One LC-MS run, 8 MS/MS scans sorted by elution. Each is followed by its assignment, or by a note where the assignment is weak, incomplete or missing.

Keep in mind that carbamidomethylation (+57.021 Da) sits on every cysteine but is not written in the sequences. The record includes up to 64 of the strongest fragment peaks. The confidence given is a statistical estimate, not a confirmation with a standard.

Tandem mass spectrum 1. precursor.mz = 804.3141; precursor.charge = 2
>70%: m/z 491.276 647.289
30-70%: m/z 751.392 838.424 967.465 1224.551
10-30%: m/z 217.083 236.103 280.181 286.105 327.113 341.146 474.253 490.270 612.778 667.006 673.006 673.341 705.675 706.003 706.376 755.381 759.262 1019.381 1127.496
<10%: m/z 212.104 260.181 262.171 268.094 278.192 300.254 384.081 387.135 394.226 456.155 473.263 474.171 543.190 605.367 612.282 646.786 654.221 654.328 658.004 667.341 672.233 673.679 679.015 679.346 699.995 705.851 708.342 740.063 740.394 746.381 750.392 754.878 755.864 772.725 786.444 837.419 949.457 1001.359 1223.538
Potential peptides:
* SES[+79.9663]PCESPYPNEK[+4.0251] | high, 99%
Formula: C63H91[2H]4N16O29PS | Explained intensity: 59% | Source protein: THO complex subunit 2 (THOC2, Q8NI27) | Residues: 1514-1526 | Taxon: Homo sapiens
Matched peaks: 212.104 (internal PN) | 217.083 (b2) | 262.171 (y2-H2O) | 280.181 (y2) | 286.105 (b3-H3PO4) | 341.146 (internal PNE) | 384.081 (b3) | 387.135 (internal PCE) | 394.226 (y3) | 473.263 (y4-H2O) | 474.253 (y4-NH3) | 491.276 (y4) | 543.190 (b5-H3PO4) | 612.778 (y10++) | 647.289 (y11-H3PO4++) | 672.233 (b6-H3PO4) | 751.392 (y6) | 759.262 (b7-H3PO4) | 838.424 (y7) | 949.457 (y8-H2O) | 967.465 (y8) | 1019.381 (b9-H3PO4) | 1127.496 (y9) | 1224.551 (y10)

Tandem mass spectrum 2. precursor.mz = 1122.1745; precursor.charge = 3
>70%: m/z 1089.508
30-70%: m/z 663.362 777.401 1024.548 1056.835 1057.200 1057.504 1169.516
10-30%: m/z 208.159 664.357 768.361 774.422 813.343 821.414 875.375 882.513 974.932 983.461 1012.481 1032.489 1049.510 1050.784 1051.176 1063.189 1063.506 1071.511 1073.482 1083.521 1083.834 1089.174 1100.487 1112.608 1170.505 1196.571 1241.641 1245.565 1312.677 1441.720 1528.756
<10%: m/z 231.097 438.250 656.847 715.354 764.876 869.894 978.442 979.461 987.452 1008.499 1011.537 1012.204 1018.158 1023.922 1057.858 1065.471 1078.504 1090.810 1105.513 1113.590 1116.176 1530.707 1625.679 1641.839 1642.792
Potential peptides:
* T[+79.9663]AFPR[+6.0201]SEPQS[+79.9663]PTEELSEAETESK[+4.0251]PQTEGK[+4.0251] | low, 55%
* TAFPR[+6.0201]S[+79.9663]EPQS[+79.9663]PTEELSEAETESK[+4.0251]PQTEGK[+4.0251] | low, 40%
Localization is not certain.
Source protein: Sorting nexin-19 (SNX19, Q92543) | Residues: 690-718 | Taxon: Homo sapiens
Matched peaks for the leading candidate: 208.159 (y2) | 231.097 (internal TE) | 438.250 (y4) | 656.847 (y12++) | 663.362 (y6) | 764.876 (y14++) | 777.401 (b7-H3PO4) | 813.343 (b14-H3PO4++) | 821.414 (y15++) | 869.894 (b15-H3PO4++) | 875.375 (b7) | 882.513 (y8) | 1011.537 (y9) | 1049.510 (y19++) | 1089.508 (p-H3PO4+++) | 1100.487 (b9) | 1112.608 (y10) | 1116.176 (p-H2O+++) | 1169.516 (b10-H3PO4) | 1196.571 (y22-H3PO4++) | 1241.641 (y11) | 1245.565 (y22++) | 1312.677 (y12) | 1441.720 (y13) | 1528.756 (y14) | 1625.679 (b14-H3PO4) | 1641.839 (y15)

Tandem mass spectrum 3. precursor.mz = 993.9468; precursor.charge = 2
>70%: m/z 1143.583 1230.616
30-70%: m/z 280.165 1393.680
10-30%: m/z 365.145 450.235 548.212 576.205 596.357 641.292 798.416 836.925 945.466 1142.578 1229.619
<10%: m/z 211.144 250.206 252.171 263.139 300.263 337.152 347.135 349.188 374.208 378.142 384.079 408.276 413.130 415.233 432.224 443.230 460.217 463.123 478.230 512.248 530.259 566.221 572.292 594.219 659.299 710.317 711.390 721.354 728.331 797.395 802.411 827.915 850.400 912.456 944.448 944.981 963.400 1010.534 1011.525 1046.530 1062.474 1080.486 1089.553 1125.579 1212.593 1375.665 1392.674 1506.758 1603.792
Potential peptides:
* ESS[+79.9663]PLYSPTFSDSTSAVK[+4.0251] | fairly high, 90%
* ES[+79.9663]SPLYSPTFSDSTSAVK[+4.0251] | very low, 10%
Localization is not certain.
Formula: C83H124[2H]4N19O35P | Explained intensity: 59% | Source protein: Microtubule-associated protein 1B (MAP1B, P46821) | Residues: 1791-1808 | Taxon: Homo sapiens
Matched peaks for the leading candidate: 211.144 (internal PL) | 250.206 (y2) | 374.208 (internal PLY) | 378.142 (internal S[+79.9663]PL) | 384.079 (b3) | 408.276 (y4) | 463.123 (b4-H2O) | 566.221 (a5) | 572.292 (y11++) | 576.205 (b5-H2O) | 594.219 (b5) | 596.357 (y6) | 659.299 (b6-H3PO4) | 711.390 (y7) | 798.416 (y8) | 802.411 (y15++) | 836.925 (y16-H3PO4++) | 944.448 (b9-H3PO4) | 945.466 (y9) | 1046.530 (y10) | 1125.579 (y11-H2O) | 1143.583 (y11) | 1212.593 (y12-H2O) | 1230.616 (y12) | 1375.665 (y13-H2O) | 1393.680 (y13) | 1506.758 (y14) | 1603.792 (y15)

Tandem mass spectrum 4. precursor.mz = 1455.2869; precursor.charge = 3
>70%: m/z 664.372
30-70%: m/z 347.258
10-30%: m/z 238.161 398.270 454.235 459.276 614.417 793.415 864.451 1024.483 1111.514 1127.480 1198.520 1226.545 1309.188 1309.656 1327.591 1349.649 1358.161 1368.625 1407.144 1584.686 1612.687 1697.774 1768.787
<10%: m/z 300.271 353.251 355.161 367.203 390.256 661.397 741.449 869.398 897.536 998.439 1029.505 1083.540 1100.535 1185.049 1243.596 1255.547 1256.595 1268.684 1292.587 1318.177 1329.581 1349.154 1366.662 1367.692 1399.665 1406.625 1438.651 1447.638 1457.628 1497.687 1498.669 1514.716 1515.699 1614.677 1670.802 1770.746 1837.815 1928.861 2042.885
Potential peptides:
* R[+6.0201]NLS[+79.9663]PSQEEAGLEDGVS[+79.9663]GEISDTELEQTDSCAEPLSEGR[+6.0201] | low, 45%
* R[+6.0201]NLS[+79.9663]PSQEEAGLEDGVSGEIS[+79.9663]DTELEQTDSCAEPLSEGR[+6.0201] | low, 45%
* R[+6.0201]NLS[+79.9663]PSQEEAGLEDGVSGEISDT[+79.9663]ELEQTDSCAEPLSEGR[+6.0201] | very low, 5%
Localization is not certain.
Source protein: Poly(A)-specific ribonuclease PARN (PARN, O95453) | Residues: 567-605 | Taxon: Homo sapiens
Matched peaks for the leading candidate: 238.161 (y2) | 367.203 (y3) | 390.256 (b3) | 454.235 (y4) | 459.276 (b4-H3PO4) | 664.372 (y6) | 793.415 (y7) | 864.451 (y8) | 869.398 (b7) | 998.439 (b8) | 1024.483 (y9) | 1029.505 (b9-H3PO4) | 1100.535 (b10-H3PO4) | 1111.514 (y10) | 1127.480 (b9) | 1198.520 (b10) | 1226.545 (y11) | 1255.547 (b11) | 1327.591 (y12) | 1368.625 (b12) | 1514.716 (b14-H3PO4) | 1584.686 (y14) | 1612.687 (b14) | 1670.802 (b16-H3PO4) | 1697.774 (y15) | 1768.787 (b16) | 1837.815 (b17-H3PO4) | 2042.885 (y18)

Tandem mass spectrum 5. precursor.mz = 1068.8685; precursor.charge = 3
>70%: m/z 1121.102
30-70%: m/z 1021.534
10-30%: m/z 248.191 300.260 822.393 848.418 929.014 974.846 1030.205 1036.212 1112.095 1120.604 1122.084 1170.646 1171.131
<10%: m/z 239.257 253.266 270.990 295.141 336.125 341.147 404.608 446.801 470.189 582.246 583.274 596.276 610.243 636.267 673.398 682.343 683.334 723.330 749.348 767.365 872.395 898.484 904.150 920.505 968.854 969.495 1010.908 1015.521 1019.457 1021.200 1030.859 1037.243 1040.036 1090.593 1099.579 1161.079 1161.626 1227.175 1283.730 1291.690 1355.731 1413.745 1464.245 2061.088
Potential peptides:
* TT[+79.9663]PDQELVPASEPVWER[+6.0201]PWSVEEIR[+6.0201]R[+6.0201] | medium, 65%
* T[+79.9663]TPDQELVPASEPVWER[+6.0201]PWSVEEIR[+6.0201]R[+6.0201] | very low, 25%
Localization is not certain.
Source protein: WASH complex subunit 2C (WASHC2C, Q9Y4E1) | Residues: 5-30 | Taxon: Homo sapiens
Matched peaks for the leading candidate: 341.147 (internal PDQ) | 470.189 (internal PDQE) | 583.274 (internal PDQEL) | 673.398 (y10++) | 682.343 (internal PDQELV) | 767.365 (b7-H3PO4) | 920.505 (y14-NH3++) | 929.014 (y14++) | 974.846 (y24+++) | 1036.212 (p-H3PO4+++) | 1112.095 (y18-H2O++) | 1121.102 (y18++) | 1161.626 (y19-H2O++) | 1170.646 (y19++) | 1227.175 (y20++) | 1291.690 (y21++) | 1355.731 (y22++)

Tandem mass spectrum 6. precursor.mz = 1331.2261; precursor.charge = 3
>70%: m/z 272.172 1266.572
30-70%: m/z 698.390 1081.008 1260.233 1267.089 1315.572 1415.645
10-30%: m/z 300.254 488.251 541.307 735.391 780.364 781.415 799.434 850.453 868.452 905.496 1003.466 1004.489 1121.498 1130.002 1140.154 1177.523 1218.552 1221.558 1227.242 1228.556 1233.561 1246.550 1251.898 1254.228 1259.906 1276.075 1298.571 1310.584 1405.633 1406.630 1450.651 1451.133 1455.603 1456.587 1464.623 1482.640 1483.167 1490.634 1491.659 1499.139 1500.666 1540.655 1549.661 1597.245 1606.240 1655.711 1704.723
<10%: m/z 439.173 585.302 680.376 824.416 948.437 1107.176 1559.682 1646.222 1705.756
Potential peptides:
* FTLGS[+79.9663]PLTS[+79.9663]PGGSPGGCPGEETWHQQYGLGHSLS[+79.9663]PR | medium, 75%
* FT[+79.9663]LGSPLTS[+79.9663]PGGSPGGCPGEETWHQQYGLGHSLS[+79.9663]PR | very low, 10%
* another sequence or form | very low, 15%
Localization is not certain.
Source protein: Nuclear factor of activated T-cells, cytoplasmic 3 (NFATC3, Q12968) | Residues: 203-238 | Taxon: Homo sapiens
Matched peaks for the leading candidate: 272.172 (y2) | 439.173 (y3) | 488.251 (b5-H3PO4) | 541.307 (y5-H3PO4) | 585.302 (b6-H3PO4) | 698.390 (b7-H3PO4) | 735.391 (y7-H3PO4) | 780.364 (y13++) | 799.434 (b8-H3PO4) | 824.416 (y14-H3PO4++) | 905.496 (y9-H3PO4) | 1003.466 (y9) | 1081.008 (y19-H3PO4++) | 1121.498 (y19-NH3++) | 1130.002 (y19++) | 1177.523 (b12-H3PO4) | 1266.572 (y23-H3PO4++) | 1298.571 (p-H3PO4+++) | 1315.572 (y23++) | 1405.633 (y12-NH3) | 1406.630 (y12-NH3 isotope) | 1415.645 (y27-H3PO4++) | 1455.603 (y27-H2O++) | 1464.623 (y27++) | 1499.139 (y28-H3PO4++) | 1549.661 (y29-H3PO4++) | 1559.682 (y13) | 1646.222 (y30-H2O++)

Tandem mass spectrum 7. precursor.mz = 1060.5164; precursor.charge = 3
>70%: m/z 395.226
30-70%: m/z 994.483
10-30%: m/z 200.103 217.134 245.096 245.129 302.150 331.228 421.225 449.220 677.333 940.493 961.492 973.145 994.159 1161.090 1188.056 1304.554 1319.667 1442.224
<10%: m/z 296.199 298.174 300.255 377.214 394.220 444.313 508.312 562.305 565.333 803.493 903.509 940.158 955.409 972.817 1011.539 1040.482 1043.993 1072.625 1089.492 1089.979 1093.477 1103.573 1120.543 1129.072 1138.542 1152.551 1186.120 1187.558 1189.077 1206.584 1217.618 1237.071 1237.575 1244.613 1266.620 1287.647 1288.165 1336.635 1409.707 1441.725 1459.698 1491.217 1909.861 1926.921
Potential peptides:
* AQPFGFIDS[+79.9663]DTDAEEER[+6.0201]IPATPVVIPM[+15.9949]K[+4.0251] | fairly high, 85%
* another sequence or form | very low, 15%
Formula: C131[13C]6H210[2H]4N33O49PS | Explained intensity: 51% | Source protein: Mediator of DNA damage checkpoint protein 1 (MDC1, Q14676) | Residues: 321-348 | Taxon: Homo sapiens
Matched peaks: 200.103 (b2) | 296.199 (internal PVV) | 298.174 (y2) | 302.150 (internal PFG) | 331.228 (y3-CH4SO) | 377.214 (y3-H2O) | 395.226 (y3) | 444.313 (y4-CH4SO) | 449.220 (internal PFGF) | 508.312 (y4) | 562.305 (internal PFGFI) | 565.333 (internal PATPVV) | 677.333 (internal PFGFID) | 803.493 (y7) | 903.509 (y16++) | 1011.539 (y18++) | 1072.625 (y10) | 1089.492 (b20-H3PO4++) | 1103.573 (y20-H3PO4++) | 1152.551 (y20++) | 1161.090 (y21-H3PO4++) | 1217.618 (y22-H3PO4++) | 1266.620 (y22++) | 1287.647 (b24-H3PO4++) | 1319.667 (y24-H3PO4++) | 1336.635 (b24++) | 1441.725 (y26-H3PO4++) | 1442.224 (y26-H3PO4++ isotope)

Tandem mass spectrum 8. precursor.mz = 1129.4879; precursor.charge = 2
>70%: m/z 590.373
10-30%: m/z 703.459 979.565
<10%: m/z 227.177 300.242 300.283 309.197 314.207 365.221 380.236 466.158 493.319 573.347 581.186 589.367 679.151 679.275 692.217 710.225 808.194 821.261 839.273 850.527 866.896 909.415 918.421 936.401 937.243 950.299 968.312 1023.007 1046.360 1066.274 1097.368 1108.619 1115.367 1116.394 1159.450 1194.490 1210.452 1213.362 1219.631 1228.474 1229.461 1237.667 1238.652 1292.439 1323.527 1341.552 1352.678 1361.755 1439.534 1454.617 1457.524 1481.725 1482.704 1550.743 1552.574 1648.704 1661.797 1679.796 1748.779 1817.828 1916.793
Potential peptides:
* LLSS[+79.9663]ES[+79.9663]EDEEEFIPLAQR[+6.0201] | fairly high, 90%
* LLS[+79.9663]SES[+79.9663]EDEEEFIPLAQR[+6.0201] | very low, 10%
Localization is not certain.
Formula: C84[13C]6H144N22O41P2 | Explained intensity: 70% | Source protein: Structure-specific endonuclease subunit EME1 (EME1, Q96AY2) | Residues: 82-99 | Taxon: Homo sapiens
Matched peaks for the leading candidate: 227.177 (b2) | 309.197 (y2) | 314.207 (b3) | 380.236 (y3) | 493.319 (y4) | 573.347 (y5-NH3) | 590.373 (y5) | 679.275 (b6-H3PO4) | 703.459 (y6) | 850.527 (y7) | 979.565 (y8) | 1108.619 (y9) | 1219.631 (y10-H2O) | 1237.667 (y10) | 1352.678 (y11) | 1457.524 (b12-H3PO4) | 1481.725 (y12) | 1550.743 (y13-H3PO4) | 1648.704 (y13) | 1679.796 (y14-H3PO4)

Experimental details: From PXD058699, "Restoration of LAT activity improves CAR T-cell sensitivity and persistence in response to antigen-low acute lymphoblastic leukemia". Taxon: Homo sapiens. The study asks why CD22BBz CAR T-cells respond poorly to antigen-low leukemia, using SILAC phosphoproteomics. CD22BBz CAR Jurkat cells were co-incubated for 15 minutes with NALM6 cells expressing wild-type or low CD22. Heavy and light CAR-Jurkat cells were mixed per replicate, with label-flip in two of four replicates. Sample conditions: strain: Jurkat (CD22BBz CAR clone) co-incubated with NALM6; material: cells; time: 15 min co-incubation; extract: phosphopeptides (TiO2 and Fe-NTA enrichment); fraction: high pH fraction 5. Protease used: trypsin. The instrument was Q Exactive HF-X, and the fragmentation method was HCD.